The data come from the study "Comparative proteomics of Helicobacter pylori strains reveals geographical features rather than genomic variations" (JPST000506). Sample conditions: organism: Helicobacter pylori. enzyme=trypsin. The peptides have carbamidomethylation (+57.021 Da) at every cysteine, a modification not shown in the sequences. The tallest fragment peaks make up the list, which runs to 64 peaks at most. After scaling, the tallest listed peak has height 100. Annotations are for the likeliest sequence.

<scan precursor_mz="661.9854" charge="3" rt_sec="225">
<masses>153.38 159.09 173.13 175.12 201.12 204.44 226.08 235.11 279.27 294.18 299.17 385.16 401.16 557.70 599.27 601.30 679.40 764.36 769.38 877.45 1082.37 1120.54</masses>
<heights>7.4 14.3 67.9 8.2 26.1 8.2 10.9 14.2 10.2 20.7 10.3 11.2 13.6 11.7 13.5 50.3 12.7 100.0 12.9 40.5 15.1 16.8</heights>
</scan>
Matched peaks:
mz,ion
764.36,y6
877.45,y7
1120.54,y9
175.12,y1
Candidate sequences:
  M[Oxidation]SLESATKNELENAFQR	fairly high, 90%
  SLDDFSVVNEIYGSYFK isolated at M+1	very low, 5%
Different peptides fit this precursor.
PTMs: oxidation on M1 | Intensity explained: 33% | Measured neutral mass: 1982.934 Da